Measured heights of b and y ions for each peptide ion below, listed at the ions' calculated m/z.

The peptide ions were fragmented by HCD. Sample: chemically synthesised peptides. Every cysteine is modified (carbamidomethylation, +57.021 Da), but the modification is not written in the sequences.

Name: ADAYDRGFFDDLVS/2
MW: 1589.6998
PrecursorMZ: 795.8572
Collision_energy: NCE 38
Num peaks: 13
106.050 2 y(1)
187.071 18 b(2)
205.118 15 y(2)
258.108 10 b(3)
375.164 4 b(7)²⁺
421.172 1 b(4)
692.300 6 b(6)
749.321 3 b(7)
896.390 11 b(8)
1043.458 4 b(9)
1158.485 12 b(10)
1273.512 100 b(11)
1386.596 9 b(12)

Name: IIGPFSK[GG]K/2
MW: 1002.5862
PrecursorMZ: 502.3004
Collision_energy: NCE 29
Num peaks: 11
147.113 3 y(1)
227.175 16 b(2)
284.197 4 b(3)
360.706 22 y(5)²⁺
389.216 11 y(6)²⁺
445.758 6 y(7)²⁺
476.283 11 y(3)
623.351 9 y(4)
720.404 15 y(5)
777.425 100 y(6)
890.509 12 y(7)

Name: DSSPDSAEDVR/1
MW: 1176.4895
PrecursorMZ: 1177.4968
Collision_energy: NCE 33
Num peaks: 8
175.119 17 y(1)
274.187 100 y(2)
389.214 7 y(3)
589.294 2 y(5)
676.326 36 y(6)
888.406 3 y(8)
975.438 1 y(9)
1062.470 26 y(10)

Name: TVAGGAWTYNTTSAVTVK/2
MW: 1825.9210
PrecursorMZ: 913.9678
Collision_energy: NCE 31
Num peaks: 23
147.113 17 y(1)
201.123 58 b(2)
246.181 10 y(2)
272.160 14 b(3)
329.182 7 b(4)
347.229 45 y(3)
386.203 7 b(5)
446.297 20 y(4)
457.241 9 b(6)
517.334 7 y(5)
604.366 23 y(6)
643.320 9 b(7)
705.414 23 y(7)
744.367 9 b(8)
806.462 25 y(8)
920.505 54 y(9)
1083.568 70 y(10)
1184.616 100 y(11)
1370.695 64 y(12)
1441.732 14 y(13)
1498.754 14 y(14)
1555.775 12 y(15)
1626.812 20 y(16)

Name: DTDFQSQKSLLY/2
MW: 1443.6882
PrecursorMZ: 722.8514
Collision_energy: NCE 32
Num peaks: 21
182.081 93 y(1)
217.082 44 b(2)
295.165 80 y(2)
332.109 100 b(3)
475.714 4 b(8)²⁺
479.177 29 b(4)
519.230 13 b(9)²⁺
575.772 2 b(10)²⁺
607.236 28 b(5)
623.376 22 y(5)
694.268 15 b(6)
751.435 8 y(6)
822.326 17 b(7)
838.467 26 y(7)
950.421 7 b(8)
966.525 11 y(8)
1037.453 51 b(9)
1113.594 5 y(9)
1150.537 38 b(10)
1228.621 3 y(10)
1263.622 4 b(11)

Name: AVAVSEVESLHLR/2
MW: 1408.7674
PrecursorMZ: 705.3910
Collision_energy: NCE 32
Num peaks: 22
171.113 41 b(2)
175.119 7 y(1)
242.150 66 b(3)
288.203 6 y(2)
341.218 7 b(4)
425.262 10 y(3)
427.248 3 y(7)²⁺
428.250 2 b(5)
491.769 2 y(8)²⁺
535.285 12 y(9)²⁺
538.346 5 y(4)
557.293 3 b(6)
584.820 7 y(10)²⁺
620.338 7 y(11)²⁺
625.378 21 y(5)
656.361 1 b(7)
754.421 32 y(6)
853.489 32 y(7)
982.532 24 y(8)
1069.564 100 y(9)
1168.632 19 y(10)
1239.669 23 y(11)

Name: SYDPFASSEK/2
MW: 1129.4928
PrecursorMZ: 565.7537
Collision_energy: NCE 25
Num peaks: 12
251.103 37 b(2)
363.187 2 y(3)
366.130 37 b(3)
383.193 30 y(7)²⁺
440.706 17 y(8)²⁺
450.219 7 y(4)
521.257 8 y(5)
522.238 1 y(9)²⁺
668.325 8 y(6)
681.288 1 b(6)
765.378 100 y(7)
880.405 80 y(8)

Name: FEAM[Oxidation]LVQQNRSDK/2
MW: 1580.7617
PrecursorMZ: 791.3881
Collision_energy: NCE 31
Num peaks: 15
147.113 19 y(1)
277.118 33 b(2)
348.155 39 b(3)
495.191 22 b(4)
608.275 22 b(5)
617.814 14 y(10)²⁺
619.316 25 y(5)
653.333 81 y(11)²⁺
718.335 17 b(12)²⁺
747.374 72 y(6)
875.433 100 y(7)
974.501 78 y(8)
1087.585 44 y(9)
1234.621 17 y(10)
1305.658 22 y(11)